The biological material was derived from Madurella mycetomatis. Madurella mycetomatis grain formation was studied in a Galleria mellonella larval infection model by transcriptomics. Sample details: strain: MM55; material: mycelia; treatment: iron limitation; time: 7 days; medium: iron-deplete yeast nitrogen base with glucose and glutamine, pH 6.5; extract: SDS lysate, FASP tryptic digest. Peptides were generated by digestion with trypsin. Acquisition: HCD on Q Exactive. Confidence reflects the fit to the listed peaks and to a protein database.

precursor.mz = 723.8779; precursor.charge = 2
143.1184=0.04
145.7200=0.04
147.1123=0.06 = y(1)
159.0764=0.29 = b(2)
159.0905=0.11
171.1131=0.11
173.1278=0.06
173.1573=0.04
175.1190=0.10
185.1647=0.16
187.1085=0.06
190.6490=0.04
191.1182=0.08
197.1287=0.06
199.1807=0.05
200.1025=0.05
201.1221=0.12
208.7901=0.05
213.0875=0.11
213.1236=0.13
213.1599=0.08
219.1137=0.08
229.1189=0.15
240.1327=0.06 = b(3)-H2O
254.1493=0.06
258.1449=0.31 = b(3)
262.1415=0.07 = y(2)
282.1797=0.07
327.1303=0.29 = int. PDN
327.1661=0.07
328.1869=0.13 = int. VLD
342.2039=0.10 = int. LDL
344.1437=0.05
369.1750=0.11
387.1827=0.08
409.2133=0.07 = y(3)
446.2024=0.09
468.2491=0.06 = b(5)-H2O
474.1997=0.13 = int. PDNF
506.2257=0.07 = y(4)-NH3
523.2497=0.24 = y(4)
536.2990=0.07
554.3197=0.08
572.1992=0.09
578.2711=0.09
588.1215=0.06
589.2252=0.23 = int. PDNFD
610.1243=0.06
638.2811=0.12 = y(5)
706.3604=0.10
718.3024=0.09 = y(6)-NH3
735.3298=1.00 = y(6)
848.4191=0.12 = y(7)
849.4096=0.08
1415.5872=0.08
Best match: SAVLDLIPDNFDK
ID confidence: 0.99
Modified residues: none; Molecular formula: C65H103N15O22; Calculated monoisotopic mass: 1445.7402 Da; Precursor mass error: +0.7 ppm; Intensity explained: 54%; Bonds covered: 9 of 12; Observed mass: 1445.741 Da